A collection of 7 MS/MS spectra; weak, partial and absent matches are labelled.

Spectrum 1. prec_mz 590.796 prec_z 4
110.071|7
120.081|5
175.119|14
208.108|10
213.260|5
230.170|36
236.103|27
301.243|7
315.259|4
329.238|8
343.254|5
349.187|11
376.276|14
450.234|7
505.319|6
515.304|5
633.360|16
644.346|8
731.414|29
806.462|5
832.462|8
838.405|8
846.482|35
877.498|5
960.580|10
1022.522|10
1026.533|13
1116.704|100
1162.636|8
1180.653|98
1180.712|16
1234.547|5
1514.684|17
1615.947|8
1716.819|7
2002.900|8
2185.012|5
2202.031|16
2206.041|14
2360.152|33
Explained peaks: {"immonium F": 120.081, "intact tag": 230.170, "a1": 301.243, "b1": 329.238, "y1": 376.276, "b3": 515.304, "y3": 633.360, "b4": 644.346, "y5": 846.482, "b11": 1514.684, "y12": 1716.819, "precursor": 2360.152}
ID: [TMT6plex]-VGEEFEEQTVDGRPC[Carbamidomethyl]K[TMT6plex] with a sodium ion in place of a proton (+21.982 Da); the site is not settled (confidence 0.40)

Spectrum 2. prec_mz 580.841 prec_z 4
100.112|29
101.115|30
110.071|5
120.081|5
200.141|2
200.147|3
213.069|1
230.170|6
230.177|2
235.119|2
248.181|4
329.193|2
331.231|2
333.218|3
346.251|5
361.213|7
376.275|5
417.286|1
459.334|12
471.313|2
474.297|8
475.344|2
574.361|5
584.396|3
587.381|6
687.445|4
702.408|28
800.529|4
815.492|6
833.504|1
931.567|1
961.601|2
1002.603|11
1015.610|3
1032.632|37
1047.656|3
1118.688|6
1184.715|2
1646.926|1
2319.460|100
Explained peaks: {"immonium F": 120.081, "intact tag": 230.170, "y3": 329.193, "b3": 471.313, "b4": 584.396}
ID: [TMT6plex]-AGLIIPPAPTK[TMT6plex]PDFDGPR (confidence 0.40)

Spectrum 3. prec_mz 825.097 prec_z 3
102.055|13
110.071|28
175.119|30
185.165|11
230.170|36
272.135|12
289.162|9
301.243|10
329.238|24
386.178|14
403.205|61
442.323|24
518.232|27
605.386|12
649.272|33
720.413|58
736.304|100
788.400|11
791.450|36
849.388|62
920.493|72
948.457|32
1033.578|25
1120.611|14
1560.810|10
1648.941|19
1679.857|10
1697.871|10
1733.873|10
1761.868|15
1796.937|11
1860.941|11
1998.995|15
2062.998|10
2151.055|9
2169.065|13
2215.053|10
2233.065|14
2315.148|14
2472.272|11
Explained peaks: {"immonium E": 102.055, "y1": 175.119, "intact tag": 230.170, "y2-NH3": 272.135, "y2": 289.162, "b5": 788.400, "b11-NH3": 1796.937}
ID: [TMT6plex]-KDAEDWFFSK[TMT6plex]TEELNR (confidence 0.50); alternatively K[TMT6plex]DAEDWFFSK[TMT6plex]TEELNR (confidence 0.10)

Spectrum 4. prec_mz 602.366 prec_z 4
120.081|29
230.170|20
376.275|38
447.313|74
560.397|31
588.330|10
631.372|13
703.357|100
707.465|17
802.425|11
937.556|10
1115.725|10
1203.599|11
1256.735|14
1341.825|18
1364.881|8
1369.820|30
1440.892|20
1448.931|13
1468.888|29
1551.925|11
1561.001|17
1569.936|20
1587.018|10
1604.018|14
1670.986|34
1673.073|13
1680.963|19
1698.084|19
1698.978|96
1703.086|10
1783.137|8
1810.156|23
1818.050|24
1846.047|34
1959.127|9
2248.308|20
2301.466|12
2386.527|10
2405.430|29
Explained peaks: {"immonium F": 120.081, "intact tag": 230.170, "y1": 376.275, "y2": 447.313, "y3": 560.397, "b3": 588.330, "b4": 703.357, "y4": 707.465, "b5": 802.425, "y6": 937.556, "b7": 1256.735, "a8": 1341.825, "b8": 1369.820, "a9": 1440.892, "b9": 1468.888, "b10-H2O": 1551.925, "b10": 1569.936, "y10": 1604.018, "a11": 1670.986, "b11-H2O": 1680.963, "b11": 1698.978, "y11": 1703.086, "a12": 1818.050, "b12": 1846.047, "b13": 1959.127, "precursor": 2405.430}
ID: [TMT6plex]-SRDDVPK[TMT6plex]LVTEFLAK[TMT6plex] via the M+1 peak (confidence 0.99)
Modifications: a TMT 6/10/11-plex tag on the N-terminus, a TMT 6/10/11-plex tag on K7 and a TMT 6/10/11-plex tag on K15 | Chemical formula: C101[13C]12H188N23[15N]3O30 | Species: Homo sapiens | Residues whose order the peaks leave open: S1-D3, P6-K7

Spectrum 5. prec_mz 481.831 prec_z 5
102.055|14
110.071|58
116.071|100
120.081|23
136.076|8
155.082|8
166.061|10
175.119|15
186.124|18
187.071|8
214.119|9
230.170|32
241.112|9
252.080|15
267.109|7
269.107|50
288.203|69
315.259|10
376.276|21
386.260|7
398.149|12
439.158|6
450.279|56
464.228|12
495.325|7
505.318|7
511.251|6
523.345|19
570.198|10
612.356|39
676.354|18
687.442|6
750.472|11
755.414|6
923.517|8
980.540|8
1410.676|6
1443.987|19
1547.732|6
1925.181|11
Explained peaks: {"immonium E": 102.055, "immonium H": 110.071, "y1": 116.071, "intact tag": 230.170, "a2": 241.112, "b2": 269.107, "b3": 398.149, "internal-HEGD": 439.158, "internal-PGLGEG": 511.251, "b5": 570.198, "internal-PGHHHK[TMT6plex]": 923.517}
ID: MHEGDEGPGHHHK[TMT6plex]PGLGEGTP (confidence 0.60)

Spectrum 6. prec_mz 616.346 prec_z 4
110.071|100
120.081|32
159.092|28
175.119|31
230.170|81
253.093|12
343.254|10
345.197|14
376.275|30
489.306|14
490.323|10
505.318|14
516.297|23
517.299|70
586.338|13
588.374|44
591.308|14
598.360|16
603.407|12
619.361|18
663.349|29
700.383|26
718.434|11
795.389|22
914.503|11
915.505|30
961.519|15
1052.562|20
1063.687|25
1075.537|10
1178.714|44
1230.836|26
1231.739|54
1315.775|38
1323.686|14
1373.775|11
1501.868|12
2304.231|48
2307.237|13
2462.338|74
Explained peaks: {"immonium H": 110.071, "immonium F": 120.081, "immonium W": 159.092, "intact tag": 230.170, "b1": 343.254, "y1": 376.275, "b2": 490.323, "b3": 603.407, "b4": 718.434, "b6": 961.519, "y6": 1063.687, "y7": 1178.714, "y8": 1315.775}
ID: [TMT6plex]-IFIN[Deamidated]NEWHDSVSGK[TMT6plex]K[TMT6plex] (confidence 0.95)
Modifications: a TMT 6/10/11-plex tag on the N-terminus, deamidation on N4, a TMT 6/10/11-plex tag on K14 and a TMT 6/10/11-plex tag on K15 | Chemical formula: C104[13C]12H179N24[15N]3O31 | Species: Homo sapiens | Residues whose order the peaks leave open: N5-E6, S10-K14

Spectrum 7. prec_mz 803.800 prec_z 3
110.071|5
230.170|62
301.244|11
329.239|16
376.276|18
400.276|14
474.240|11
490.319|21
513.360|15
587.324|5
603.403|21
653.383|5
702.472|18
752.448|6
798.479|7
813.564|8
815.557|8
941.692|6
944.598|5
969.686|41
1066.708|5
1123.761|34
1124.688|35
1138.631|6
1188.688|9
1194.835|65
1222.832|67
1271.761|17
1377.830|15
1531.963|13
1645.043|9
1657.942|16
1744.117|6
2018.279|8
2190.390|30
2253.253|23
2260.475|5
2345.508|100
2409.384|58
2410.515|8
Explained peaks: {"intact tag": 230.170, "y1": 376.276, "b2": 474.240, "y2": 490.319, "b3": 587.324, "y3": 653.383, "y4": 752.448, "y8": 1138.631, "b7": 1271.761, "b11": 1657.942, "precursor": 2409.384}
ID: [TMT6plex]-EDLIVK[TMT6plex]DGLTDVYNK[TMT6plex] (confidence 0.90)
Modifications: a TMT 6/10/11-plex tag on the N-terminus, a TMT 6/10/11-plex tag on K6 and a TMT 6/10/11-plex tag on K15 | Chemical formula: C100[13C]12H184N21[15N]3O33 | Species: Homo sapiens | Specificity: one end was not made by the enzyme | Residues whose order the peaks leave open: E1-D2, I4-D7, G8-D11

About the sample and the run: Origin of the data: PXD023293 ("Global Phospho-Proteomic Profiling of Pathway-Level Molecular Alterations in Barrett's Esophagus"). The analysed material came from Homo sapiens. Pilot study mapping proteome and phosphoproteome changes in Barrett's esophagus lesions versus paired adjacent normal squamous tissue and biopsies from non-Barrett's patients. Two cohorts of ten biopsies each (discovery, deeply fractionated; validation, shallow) were TMT-multiplexed, with phosphopeptide enrichment. Protease for the digest: trypsin. The mass spectrometer used for acquisition was Q Exactive HF-X. Fragments with a clear isotope pattern were recalculated as singly charged ions.